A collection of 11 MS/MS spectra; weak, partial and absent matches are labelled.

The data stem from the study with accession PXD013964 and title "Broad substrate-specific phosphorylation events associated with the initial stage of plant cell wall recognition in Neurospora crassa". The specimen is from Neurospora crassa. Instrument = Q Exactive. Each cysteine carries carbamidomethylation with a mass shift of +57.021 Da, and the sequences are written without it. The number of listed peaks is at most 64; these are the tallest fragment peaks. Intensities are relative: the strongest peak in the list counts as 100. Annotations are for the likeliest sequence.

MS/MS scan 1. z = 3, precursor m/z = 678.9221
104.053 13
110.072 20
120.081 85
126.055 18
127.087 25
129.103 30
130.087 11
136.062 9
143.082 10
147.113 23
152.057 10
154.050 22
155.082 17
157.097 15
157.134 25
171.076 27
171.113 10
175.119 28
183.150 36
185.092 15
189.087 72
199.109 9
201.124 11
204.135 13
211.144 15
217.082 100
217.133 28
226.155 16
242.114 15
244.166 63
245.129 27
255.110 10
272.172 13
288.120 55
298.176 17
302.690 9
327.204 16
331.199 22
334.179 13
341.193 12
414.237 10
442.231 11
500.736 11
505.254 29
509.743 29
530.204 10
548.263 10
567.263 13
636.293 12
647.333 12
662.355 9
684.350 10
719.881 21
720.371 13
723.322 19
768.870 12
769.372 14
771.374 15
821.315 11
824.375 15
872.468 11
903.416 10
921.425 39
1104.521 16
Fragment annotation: -
Top candidate: no reliable match

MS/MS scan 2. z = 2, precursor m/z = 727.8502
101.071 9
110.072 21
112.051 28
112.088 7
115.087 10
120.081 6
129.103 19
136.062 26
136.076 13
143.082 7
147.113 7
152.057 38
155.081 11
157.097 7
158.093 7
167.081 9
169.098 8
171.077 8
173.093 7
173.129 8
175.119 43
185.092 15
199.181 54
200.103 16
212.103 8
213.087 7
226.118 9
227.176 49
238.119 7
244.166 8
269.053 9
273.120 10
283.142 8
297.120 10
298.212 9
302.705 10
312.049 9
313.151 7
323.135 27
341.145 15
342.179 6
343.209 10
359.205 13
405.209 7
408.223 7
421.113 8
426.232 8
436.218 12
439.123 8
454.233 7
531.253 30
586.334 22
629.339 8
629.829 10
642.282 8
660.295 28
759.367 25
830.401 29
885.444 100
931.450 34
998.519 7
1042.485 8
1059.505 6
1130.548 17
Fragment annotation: 175.119: y1 +R | 405.209: y3 +TE | 227.176: b2 +LL | 298.212: b3 +A | 158.093: y1-NH3 | 531.253: y5-H3PO4 | 660.295: y6-H3PO4 | 759.367: y7-H3PO4 | 830.401: y8-H3PO4 | 931.450: y9-H3PO4 | 1059.505: y10-H3PO4 | 1130.548: y11-H3PO4 | 199.181: a2 | 101.071: imm Q | 112.088: imm R-NH3
Top candidate: LLAQTAVEGS(ph)TER
Confidence in the match: 95%
Not ruled out: none found
Mods: phosphorylation on S10 | Chemical formula: C57H100N17O25P

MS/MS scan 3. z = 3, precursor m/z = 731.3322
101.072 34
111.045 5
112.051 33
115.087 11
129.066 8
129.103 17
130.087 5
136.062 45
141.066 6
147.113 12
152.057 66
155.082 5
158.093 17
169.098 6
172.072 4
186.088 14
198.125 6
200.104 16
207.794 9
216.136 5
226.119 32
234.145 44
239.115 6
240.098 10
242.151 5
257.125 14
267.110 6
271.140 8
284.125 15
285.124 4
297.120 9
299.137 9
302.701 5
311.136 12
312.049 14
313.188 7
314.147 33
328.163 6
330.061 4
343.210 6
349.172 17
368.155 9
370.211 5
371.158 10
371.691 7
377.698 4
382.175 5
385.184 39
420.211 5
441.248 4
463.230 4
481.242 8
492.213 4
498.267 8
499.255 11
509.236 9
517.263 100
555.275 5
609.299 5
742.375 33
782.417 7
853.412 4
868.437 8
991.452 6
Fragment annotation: -
Top candidate: unassigned

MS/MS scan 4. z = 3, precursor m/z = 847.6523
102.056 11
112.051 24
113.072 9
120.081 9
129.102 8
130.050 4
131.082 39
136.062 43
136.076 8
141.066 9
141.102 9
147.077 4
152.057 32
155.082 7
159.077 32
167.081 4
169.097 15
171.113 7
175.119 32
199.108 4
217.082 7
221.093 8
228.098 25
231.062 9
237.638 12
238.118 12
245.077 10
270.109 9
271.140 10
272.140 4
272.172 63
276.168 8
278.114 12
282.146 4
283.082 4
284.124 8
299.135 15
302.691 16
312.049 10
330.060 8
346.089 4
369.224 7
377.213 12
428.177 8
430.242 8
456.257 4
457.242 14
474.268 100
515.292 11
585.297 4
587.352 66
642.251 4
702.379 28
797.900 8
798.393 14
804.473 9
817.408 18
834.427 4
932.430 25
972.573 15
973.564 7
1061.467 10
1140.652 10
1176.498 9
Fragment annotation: -
Top candidate: not identified

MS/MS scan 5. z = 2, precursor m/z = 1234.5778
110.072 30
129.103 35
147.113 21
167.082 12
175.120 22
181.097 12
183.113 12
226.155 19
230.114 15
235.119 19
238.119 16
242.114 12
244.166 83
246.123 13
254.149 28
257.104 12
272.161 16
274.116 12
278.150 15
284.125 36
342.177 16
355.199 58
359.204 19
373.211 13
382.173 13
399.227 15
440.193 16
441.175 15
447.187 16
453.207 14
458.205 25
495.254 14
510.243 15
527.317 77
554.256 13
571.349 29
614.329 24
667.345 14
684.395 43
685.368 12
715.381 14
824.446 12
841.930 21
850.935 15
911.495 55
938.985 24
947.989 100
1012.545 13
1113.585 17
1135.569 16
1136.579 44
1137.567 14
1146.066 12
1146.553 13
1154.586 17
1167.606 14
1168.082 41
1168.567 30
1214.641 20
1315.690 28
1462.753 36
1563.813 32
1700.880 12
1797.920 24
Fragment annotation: 175.120: y1 +R | 359.204: y3 +PS | 614.329: y6 +SPA | 715.381: y7 +T | 911.495: y9 +PV | 1012.545: y10 +T | 1113.585: y11 +T | 1214.641: y12 +T | 1315.690: y13 +T | 1462.753: y14 +F | 1563.813: y15 +T | 1700.880: y16 +H | 850.935: y16^2 | 1797.920: y17 +P | 947.989: y18^2 +P | 342.177: y3-NH3 | 841.930: y16-H2O^2 | 938.985: y18-H2O^2 | 274.116: b2-H2O | 399.227: int. TTPV | 110.072: imm H
Top candidate: QYTT(ph)PPHTFTTTTPVTSPAPSR
Confidence in the match: 70%
Not ruled out: QYT(ph)TPPHTFTTTTPVTSPAPSR (prob. 25%)
Positional isomers that this scan does not fully resolve.

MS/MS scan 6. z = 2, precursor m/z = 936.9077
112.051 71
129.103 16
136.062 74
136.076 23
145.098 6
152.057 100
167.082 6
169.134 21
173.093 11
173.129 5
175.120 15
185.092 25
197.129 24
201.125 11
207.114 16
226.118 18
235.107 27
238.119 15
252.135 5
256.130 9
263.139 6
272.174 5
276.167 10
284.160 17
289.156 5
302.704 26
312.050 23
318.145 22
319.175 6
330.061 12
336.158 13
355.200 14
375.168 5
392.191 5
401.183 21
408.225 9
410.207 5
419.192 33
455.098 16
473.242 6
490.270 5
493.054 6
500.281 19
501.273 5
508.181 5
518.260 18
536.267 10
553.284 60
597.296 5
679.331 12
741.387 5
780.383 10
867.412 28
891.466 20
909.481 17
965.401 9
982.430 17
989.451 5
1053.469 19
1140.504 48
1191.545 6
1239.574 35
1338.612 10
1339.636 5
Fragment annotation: 175.120: y1 +R | 319.175: y3 +GS | 553.284: y5 +PH | 965.401: y9 | 235.107: b2 +YA | 336.158: b3 +T | 536.267: b5 +TV | 679.331: y7-H3PO4 | 780.383: y8-H3PO4 | 867.412: y9-H3PO4 | 982.430: y10-H3PO4 | 1053.469: y11-H3PO4 | 1140.504: y12-H3PO4 | 1239.574: y13-H3PO4 | 1338.612: y14-H3PO4 | 318.145: b3-H2O | 419.192: b4-H2O | 518.260: b5-H2O | 207.114: a2 | 136.076: imm Y | 1339.636: y14-H3PO4 13C
Top candidate: YATTVVSADSTGS(ph)PHGSR
Confidence in the match: 98%
Not ruled out: none found
Mods: phosphorylation on S13 | Chemical formula: C74H118N23O32P

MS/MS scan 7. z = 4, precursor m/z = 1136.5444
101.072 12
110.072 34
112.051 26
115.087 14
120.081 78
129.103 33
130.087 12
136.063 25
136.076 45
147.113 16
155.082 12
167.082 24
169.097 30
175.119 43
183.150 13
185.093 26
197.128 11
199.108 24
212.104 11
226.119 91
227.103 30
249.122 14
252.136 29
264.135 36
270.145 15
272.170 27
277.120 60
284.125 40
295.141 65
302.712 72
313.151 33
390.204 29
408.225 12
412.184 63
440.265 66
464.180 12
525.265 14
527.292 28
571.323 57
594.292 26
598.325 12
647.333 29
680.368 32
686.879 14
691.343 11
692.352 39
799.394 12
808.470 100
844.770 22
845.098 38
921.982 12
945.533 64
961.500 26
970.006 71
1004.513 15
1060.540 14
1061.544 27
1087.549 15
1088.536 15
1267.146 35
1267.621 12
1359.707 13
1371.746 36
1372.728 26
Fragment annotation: -
Top candidate: not identified

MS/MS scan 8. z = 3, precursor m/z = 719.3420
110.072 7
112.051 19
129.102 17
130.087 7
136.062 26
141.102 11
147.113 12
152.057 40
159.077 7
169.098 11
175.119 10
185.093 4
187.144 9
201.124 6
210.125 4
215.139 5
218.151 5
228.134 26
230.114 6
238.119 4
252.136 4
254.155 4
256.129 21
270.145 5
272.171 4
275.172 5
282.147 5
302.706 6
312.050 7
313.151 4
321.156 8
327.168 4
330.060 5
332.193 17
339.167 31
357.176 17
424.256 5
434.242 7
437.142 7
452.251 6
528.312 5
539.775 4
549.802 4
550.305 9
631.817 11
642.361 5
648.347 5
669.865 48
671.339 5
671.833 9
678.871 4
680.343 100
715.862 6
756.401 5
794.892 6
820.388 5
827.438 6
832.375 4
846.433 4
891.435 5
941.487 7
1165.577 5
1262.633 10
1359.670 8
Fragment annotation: 147.113: y1 +K | 218.151: y2 +A | 275.172: y3 +G | 332.193: y4 +G | 528.312: y6 +PV | 642.361: y8 +GG | 756.401: y9 +N | 827.438: y10 +A | 941.487: y11 +N | 539.775: y12^2 +H | 1165.577: y13 +S | 1262.633: y14 +P | 631.817: y14^2 | 1359.670: y15 +P | 680.343: y15^2 | 715.862: y16^2 +A | 794.892: y18^2 +SA | 129.102: y1-H2O | 130.087: y1-NH3 | 201.124: y2-NH3 | 671.339: y15-H2O^2 | 671.833: y15-NH3^2 | 256.129: b3-H3PO4 | 357.176: b4-H3PO4 | 437.142: b4-H2O | 141.102: int. AP-CO | 159.077: int. SA | 169.098: int. AP | 185.093: int. PS | 187.144: int. TI-CO | 215.139: int. TI | 230.114: int. SAA | 254.155: int. GPV | 282.147: int. PPS | 327.168: int. SAAP | 110.072: imm H
Top candidate: S(ph)SVTISAAPPSHNANGGPVGGAK
Confidence in the match: 45%
Not ruled out: SS(ph)VTISAAPPSHNANGGPVGGAK (prob. 45%); SSVT(ph)ISAAPPSHNANGGPVGGAK (prob. 10%)
Positional isomers that this scan does not fully resolve.

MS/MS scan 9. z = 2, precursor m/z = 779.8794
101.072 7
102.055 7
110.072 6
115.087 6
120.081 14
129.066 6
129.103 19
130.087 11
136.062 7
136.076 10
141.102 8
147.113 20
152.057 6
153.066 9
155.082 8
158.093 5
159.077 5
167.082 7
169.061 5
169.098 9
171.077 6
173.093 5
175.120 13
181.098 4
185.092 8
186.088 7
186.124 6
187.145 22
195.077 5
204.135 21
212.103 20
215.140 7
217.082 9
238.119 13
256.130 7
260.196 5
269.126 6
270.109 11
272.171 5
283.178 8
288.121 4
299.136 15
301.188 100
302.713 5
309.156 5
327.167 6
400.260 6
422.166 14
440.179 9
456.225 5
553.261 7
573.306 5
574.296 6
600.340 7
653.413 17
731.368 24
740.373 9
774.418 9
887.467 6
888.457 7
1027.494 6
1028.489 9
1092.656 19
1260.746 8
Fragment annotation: -
Top candidate: not identified

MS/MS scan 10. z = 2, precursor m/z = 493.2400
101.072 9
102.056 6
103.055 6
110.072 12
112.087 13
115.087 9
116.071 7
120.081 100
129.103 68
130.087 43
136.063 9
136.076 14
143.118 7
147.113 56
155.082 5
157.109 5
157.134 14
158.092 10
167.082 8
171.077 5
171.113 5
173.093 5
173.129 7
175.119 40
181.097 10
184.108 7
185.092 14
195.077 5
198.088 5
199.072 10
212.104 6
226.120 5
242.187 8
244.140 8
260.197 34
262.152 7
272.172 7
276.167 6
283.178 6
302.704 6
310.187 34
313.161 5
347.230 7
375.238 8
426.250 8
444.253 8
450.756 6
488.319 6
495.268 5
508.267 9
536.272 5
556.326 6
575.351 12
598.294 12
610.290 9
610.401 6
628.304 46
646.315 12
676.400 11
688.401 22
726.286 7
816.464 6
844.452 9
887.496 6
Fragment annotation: 147.113: y1 +K | 260.197: y2 +L | 575.351: y5 +LSD | 244.140: b2 +RS | 726.286: b6 | 129.103: y1-H2O | 130.087: y1-NH3 | 242.187: y2-H2O | 313.161: b3-H3PO4 | 426.250: b4-H3PO4 | 628.304: b6-H3PO4 | 444.253: precursor-H3PO4^2 | 112.087: imm R-NH3
Top candidate: RSS(ph)LSDLK
Confidence in the match: 65%
Not ruled out: RSSLS(ph)DLK (prob. 20%); RS(ph)SLSDLK (prob. 10%)
Positional isomers that this scan does not fully resolve.

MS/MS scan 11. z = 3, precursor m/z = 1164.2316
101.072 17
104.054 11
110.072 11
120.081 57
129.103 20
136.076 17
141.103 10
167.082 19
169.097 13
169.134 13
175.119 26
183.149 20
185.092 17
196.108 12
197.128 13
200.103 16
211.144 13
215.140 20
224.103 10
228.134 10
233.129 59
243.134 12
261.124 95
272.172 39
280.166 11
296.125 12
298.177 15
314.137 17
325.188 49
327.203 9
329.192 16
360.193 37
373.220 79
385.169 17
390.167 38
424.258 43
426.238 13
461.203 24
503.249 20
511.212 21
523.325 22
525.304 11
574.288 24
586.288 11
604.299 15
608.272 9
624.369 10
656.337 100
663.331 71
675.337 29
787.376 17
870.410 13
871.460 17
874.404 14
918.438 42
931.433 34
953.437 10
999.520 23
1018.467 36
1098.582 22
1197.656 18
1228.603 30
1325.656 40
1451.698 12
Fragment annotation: -
Top candidate: no peptide assigned